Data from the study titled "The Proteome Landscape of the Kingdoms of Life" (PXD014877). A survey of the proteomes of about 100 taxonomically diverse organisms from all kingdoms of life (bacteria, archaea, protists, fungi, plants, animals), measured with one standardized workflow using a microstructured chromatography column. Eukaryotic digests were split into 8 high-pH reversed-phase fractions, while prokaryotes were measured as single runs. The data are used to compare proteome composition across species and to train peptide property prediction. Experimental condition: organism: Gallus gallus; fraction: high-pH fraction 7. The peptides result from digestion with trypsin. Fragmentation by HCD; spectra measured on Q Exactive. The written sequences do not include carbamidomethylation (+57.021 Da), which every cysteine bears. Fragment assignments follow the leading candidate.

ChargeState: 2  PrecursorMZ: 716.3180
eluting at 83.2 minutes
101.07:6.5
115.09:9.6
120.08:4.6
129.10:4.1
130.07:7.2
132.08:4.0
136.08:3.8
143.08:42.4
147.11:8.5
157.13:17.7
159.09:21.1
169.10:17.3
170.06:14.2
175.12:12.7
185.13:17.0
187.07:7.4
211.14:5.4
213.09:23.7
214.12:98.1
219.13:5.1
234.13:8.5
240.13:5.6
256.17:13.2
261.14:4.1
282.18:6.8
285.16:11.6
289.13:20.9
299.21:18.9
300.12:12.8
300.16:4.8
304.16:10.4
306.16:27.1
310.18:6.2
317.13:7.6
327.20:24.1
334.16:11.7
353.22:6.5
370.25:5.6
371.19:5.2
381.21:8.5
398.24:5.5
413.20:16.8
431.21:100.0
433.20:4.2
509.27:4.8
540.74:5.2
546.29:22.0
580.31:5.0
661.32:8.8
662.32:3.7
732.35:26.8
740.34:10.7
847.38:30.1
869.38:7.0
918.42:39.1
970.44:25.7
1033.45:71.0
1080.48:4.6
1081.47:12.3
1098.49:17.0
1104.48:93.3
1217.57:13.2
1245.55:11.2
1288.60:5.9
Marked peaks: 147.11 y1 +K | 310.18 y2 +Y | 381.21 y3 +A | 509.27 y4 +Q | 580.31 y5 +A | 740.34 y6 +C | 869.38 y7 +E | 970.44 y8 +T | 1098.49 y9 +Q | 1245.55 y10 +F | 334.16 b2 +WF | 129.10 y1-H2O | 1080.48 y9-H2O | 1081.47 y9-NH3 | 540.74 y9-H2O^2 | 306.16 a2 | 101.07 imm. Q | 120.08 imm. F | 136.08 imm. Y | 159.09 imm. W
Match: WFQTECAQAYK (prob. 99%)
Modified residues: only the fixed ones | Theoretical neutral mass: 1430.6289 Da | Explained intensity: 19% | Neutral mass: 1430.621 Da | Order not shown by the fragments: none